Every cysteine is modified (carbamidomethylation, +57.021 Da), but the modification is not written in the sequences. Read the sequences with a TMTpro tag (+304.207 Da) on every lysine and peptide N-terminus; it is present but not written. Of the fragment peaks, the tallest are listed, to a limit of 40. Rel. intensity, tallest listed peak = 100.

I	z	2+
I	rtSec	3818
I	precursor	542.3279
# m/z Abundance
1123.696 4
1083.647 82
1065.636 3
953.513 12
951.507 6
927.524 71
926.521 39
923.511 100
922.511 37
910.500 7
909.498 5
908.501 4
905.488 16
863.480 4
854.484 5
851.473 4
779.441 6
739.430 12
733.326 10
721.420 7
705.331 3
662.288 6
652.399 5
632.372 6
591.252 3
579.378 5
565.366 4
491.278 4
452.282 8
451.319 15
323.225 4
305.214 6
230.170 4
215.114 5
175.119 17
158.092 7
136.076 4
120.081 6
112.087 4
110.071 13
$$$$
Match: FLSSLGR (90%)
Calculated mass: 1082.6409 Da | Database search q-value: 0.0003 | Source protein: P-type phospholipid transporter (Abca1, A0A8I5ZLK5) | Precursor neutral mass: 1082.641 Da
Peak identities: 175.119 [y1+] | 632.372 [y6+] | 452.282 [b1+] | 565.366 [b2+] | 652.399 [b3+] | 739.430 [b4+] | 158.092 [y1-NH3+] | 215.114 [y2-NH3+] | 721.420 [b4-H2O+] | 1083.647 [precursor+] | 112.087 [R-NH3 immonium] | 120.081 [F immonium] | 305.214 [tag ion]

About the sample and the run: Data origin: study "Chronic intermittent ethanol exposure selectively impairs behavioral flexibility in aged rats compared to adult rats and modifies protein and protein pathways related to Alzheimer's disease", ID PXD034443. The sample originates from Rattus norvegicus. Recorded for this sample: material: hippocampus; time: aged (70 weeks old at start); tmt mix: ethanol gavage and water gavage rats; fraction: 20. Digestion of the proteins employed trypsin. For these measurements the instrument was Q Exactive HF.